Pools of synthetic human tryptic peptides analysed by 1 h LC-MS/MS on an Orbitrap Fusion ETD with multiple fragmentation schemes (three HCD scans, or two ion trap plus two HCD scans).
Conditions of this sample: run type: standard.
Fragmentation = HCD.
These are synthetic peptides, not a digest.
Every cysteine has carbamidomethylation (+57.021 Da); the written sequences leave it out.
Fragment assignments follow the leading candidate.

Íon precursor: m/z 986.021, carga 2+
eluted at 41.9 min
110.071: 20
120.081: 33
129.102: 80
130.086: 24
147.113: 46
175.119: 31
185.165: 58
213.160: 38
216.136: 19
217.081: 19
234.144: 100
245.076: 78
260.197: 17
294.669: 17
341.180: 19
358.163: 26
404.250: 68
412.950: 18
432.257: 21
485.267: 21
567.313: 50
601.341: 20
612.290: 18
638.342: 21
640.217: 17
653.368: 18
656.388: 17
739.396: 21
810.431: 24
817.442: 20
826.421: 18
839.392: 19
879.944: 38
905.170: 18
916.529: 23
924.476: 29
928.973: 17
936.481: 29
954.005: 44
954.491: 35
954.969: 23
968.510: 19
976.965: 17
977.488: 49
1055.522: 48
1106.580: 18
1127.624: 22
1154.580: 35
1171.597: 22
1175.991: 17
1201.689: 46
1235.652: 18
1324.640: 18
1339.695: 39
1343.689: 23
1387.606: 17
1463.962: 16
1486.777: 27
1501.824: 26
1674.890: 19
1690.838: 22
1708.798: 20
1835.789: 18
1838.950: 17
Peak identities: 147.113: y(1), 234.144: y(2), 404.250: y(4), 567.313: y(5), 638.342: y(6), 739.396: y(7), 810.431: y(8), 924.476: y(9), 1055.522: y(10), 1154.580: y(11), 1339.695: y(13), 1486.777: y(14), 879.944: y(18) 2+, 936.481: y(19) 2+, 213.160: b(2), 485.267: b(6), 817.442: b(9), 916.529: b(10), 129.102: y(1)-H2O, 130.086: y(1)-NH3, 216.136: y(2)-H2O, 185.165: a(2), 432.257: int FGKV, 120.081: imm. F
Top candidate: VLGSGAFGKVMNATAYGISK
How sure: 0.99
Other candidates: none
PTMs: none
Explained intensity: 50%
Neutral mass: 1970.027 Da
Stretches of unproven order: G3-A6, G8-K9, G17-I18